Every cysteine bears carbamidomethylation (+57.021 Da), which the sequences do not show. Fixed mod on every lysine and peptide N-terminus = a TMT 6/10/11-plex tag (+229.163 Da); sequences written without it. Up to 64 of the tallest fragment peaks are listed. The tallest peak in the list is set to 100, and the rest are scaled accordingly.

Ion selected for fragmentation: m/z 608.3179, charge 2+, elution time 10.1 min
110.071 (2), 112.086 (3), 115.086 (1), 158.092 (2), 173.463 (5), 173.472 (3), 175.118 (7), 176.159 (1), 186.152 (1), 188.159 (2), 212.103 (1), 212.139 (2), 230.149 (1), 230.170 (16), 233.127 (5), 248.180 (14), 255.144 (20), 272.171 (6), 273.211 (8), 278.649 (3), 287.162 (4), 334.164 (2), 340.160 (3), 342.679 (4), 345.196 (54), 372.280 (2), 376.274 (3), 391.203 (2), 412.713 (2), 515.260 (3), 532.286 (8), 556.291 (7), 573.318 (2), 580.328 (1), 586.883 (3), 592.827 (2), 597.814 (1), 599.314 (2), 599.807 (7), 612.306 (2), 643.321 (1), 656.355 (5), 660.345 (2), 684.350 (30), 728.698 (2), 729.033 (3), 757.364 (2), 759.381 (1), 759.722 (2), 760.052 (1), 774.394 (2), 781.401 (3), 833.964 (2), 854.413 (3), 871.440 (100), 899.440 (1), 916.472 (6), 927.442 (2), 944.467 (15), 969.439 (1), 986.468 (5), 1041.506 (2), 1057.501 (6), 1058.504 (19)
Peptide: DPNQPYPR (99%)
PTMs: only the fixed ones; Molecular formula: C51[13C]4H83N14[15N]O16; Calculated monoisotopic mass: 1214.6247 Da; Cleavages seen: 7 of 7; Observed mass: 1214.621 Da
Assignments:
110.071 2 unknown
112.086 3 R-NH3 immonium
115.086 1 unknown
158.092 2 y1-NH3+
173.463 5 unknown
173.472 3 unknown
175.118 7 y1+
176.159 1 unknown
186.152 1 unknown
188.159 2 unknown
212.103 1 PN internal
212.139 2 unknown
230.149 1 unknown
230.170 16 whole tag
233.127 5 unknown
248.180 14 unknown
255.144 20 y2-NH3+
272.171 6 y2+
273.211 8 unknown
278.649 3 unknown
287.162 4 unknown
334.164 2 unknown
340.160 3 PNQ internal
342.679 4 unknown
345.196 54 b1+
372.280 2 unknown
376.274 3 unknown
391.203 2 unknown
412.713 2 unknown
515.260 3 y4-NH3+
532.286 8 y4+
556.291 7 b3+
573.318 2 unknown
580.328 1 unknown
586.883 3 unknown
592.827 2 unknown
597.814 1 unknown
599.314 2 precursor-H2O++
599.807 7 precursor-NH3++
612.306 2 unknown
643.321 1 y5-NH3+
656.355 5 a4+
660.345 2 y5+
684.350 30 b4+
728.698 2 unknown
729.033 3 unknown
757.364 2 y6-NH3+
759.381 1 unknown
759.722 2 unknown
760.052 1 unknown
774.394 2 y6+
781.401 3 b5+
833.964 2 unknown
854.413 3 y7-NH3+
871.440 100 y7+
899.440 1 unknown
916.472 6 a6+
927.442 2 b6-NH3+
944.467 15 b6+
969.439 1 unknown
986.468 5 unknown
1041.506 2 unknown
1057.501 6 unknown
1058.504 19 unknown

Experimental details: The specimen is from Thermochaetoides thermophila. Sample conditions: strain: CGMCC 3.17990; material: mycelium; medium: CCM medium; time: 3 days growth; temperature: 30, 50 and 55 °C mixed in one TMT set; fraction: 11. Proteolysis: trypsin. Recorded with HCD fragmentation (instrument: Q Exactive Plus).